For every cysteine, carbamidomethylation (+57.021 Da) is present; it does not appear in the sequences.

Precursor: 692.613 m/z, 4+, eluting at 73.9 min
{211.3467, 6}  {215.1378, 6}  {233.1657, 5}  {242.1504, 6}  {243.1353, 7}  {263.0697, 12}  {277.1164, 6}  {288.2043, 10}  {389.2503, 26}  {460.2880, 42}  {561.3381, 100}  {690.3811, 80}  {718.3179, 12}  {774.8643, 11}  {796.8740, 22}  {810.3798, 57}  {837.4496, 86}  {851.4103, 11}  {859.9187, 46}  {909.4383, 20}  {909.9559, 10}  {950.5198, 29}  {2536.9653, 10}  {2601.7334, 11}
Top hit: IKEDEDDKTVM[Oxidation]DLAVVLFETATLR - good
Formula: C120H199N29O43S; Calculated monoisotopic mass: 2766.3997 Da; Matched intensity: 87%; Bonds covered: 11 of 23; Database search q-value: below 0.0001; Species: Mus musculus; Precursor neutral mass: 2766.423 Da; Residues whose order the peaks leave open: I1-D12, L23-R24
Ion assignments:
int. TL	215.14
int. M[Oxidation]D	263.07
y2	288.20
y3	389.25
y4	460.29
y5	561.34
y6	690.38
b12^2	718.32
b13^2	774.86
b14^2	810.38
y7	837.45
b15-17^2	851.41
b15^2	859.92
b16^2	909.44
y8	950.52

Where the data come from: Sample organism: Mus musculus. Sample conditions: strain: GAN-KP gastric cancer cells; material: extracellular vesicles from conditioned medium. The sample was digested using trypsin. The mass spectrometer was Q Exactive.